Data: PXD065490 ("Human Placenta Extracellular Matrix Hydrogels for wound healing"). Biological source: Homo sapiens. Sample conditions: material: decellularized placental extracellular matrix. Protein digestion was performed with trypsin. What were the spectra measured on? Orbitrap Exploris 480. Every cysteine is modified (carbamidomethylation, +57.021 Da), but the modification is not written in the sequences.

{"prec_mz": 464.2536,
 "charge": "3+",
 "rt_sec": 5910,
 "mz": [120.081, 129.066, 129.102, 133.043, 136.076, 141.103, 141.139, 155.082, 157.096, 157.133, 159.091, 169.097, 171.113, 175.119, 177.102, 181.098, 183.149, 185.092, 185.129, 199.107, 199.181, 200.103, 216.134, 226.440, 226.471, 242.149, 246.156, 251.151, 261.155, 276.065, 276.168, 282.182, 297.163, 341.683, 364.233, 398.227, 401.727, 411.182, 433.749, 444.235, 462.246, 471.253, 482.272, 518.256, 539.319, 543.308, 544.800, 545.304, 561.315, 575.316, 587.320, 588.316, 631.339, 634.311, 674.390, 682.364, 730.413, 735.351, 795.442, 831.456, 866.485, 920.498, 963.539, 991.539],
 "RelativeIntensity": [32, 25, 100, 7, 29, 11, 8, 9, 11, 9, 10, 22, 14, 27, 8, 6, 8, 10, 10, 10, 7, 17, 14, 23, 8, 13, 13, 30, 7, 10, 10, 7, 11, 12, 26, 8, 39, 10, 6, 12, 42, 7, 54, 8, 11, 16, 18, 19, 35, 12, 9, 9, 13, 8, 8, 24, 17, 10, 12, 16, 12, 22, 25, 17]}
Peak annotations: y1 +R (175.119); y2 +T (276.168); y3 +W (462.246); y4 +V (561.315); y5 +L (674.390); y7 +YT(-18.01) (920.498); y8 +A (991.539); y9++ +P (544.800); y10++ +S (588.316); b2 +SK (216.134); b5 +SPA (471.253); b6 +Y (634.311); y3-H2O (444.235); y4-H2O (543.308); b2-NH3 (199.107); Imm-Y (136.076); Imm-W (159.091); y9++ iso1 (545.304)
Suggested sequence: SKSPAYT(-18.01)LVWTR
Match confidence: good
Calculated mass: 1389.7405 Da
Precursor error: -1.1 ppm
Organism: Homo sapiens
Order not shown by the fragments: S1-K2